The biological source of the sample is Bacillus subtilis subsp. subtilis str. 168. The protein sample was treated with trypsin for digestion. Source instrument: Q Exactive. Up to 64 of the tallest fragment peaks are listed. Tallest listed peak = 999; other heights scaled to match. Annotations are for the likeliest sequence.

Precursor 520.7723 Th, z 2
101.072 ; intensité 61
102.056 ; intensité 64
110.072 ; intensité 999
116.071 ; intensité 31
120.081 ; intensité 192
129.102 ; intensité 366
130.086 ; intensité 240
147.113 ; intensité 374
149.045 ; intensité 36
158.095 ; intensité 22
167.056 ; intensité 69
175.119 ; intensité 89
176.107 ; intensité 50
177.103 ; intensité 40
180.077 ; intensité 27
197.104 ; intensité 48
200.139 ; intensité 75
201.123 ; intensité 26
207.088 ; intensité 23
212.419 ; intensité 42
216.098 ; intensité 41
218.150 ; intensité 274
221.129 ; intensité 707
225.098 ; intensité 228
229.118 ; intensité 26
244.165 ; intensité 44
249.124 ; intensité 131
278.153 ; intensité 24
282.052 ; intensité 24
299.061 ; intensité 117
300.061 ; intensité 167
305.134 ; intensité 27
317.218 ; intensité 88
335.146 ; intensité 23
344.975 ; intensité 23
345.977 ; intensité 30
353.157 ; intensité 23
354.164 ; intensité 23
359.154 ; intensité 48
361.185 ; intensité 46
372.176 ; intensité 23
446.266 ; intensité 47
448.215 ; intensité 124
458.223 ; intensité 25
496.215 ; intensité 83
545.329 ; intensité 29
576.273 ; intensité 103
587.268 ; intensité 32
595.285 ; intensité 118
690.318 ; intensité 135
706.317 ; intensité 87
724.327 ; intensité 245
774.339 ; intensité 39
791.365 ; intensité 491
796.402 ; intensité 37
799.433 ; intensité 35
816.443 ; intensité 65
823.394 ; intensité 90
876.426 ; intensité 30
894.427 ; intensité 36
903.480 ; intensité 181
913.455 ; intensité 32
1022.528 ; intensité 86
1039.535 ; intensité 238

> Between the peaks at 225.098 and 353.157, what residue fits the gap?
Spacing 128.059 -> glutamine (Q), residue mass 128.059.

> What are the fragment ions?
147.11 (y1 +K), 218.15 (y2 +A), 317.22 (y3 +V), 446.27 (y4 +E), 816.44 (y7 +QEI), 903.48 (y8 +S), 225.10 (b2 +HS), 353.16 (b3 +Q), 595.29 (b5 +EI), 724.33 (b6 +E), 823.39 (b7 +V), 894.43 (b8 +A), 129.10 (y1-H2O), 130.09 (y1-NH3), 200.14 (y2-H2O), 201.12 (y2-NH3), 207.09 (b2-H2O), 335.15 (b3-H2O), 706.32 (b6-H2O), 876.43 (b8-H2O), 197.10 (a2), 216.10 (internal-SQ), 229.12 (internal-EV), 354.16 (internal-EIE-H2O), 372.18 (internal-EIE), 458.22 (internal-SQEI), 101.07 (Imm-Q), 102.06 (Imm-E), 110.07 (Imm-H)

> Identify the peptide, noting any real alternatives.
HSQEIEVAK (prob. 99%)

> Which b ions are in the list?
b2, b3, b5, b6, b7 and b8.

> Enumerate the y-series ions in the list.
y1, y2, y3, y4, y7 and y8.

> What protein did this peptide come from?
7-cyano-7-deazaguanine synthase (queC, A0A0C3JYC1), residues 41 to 49.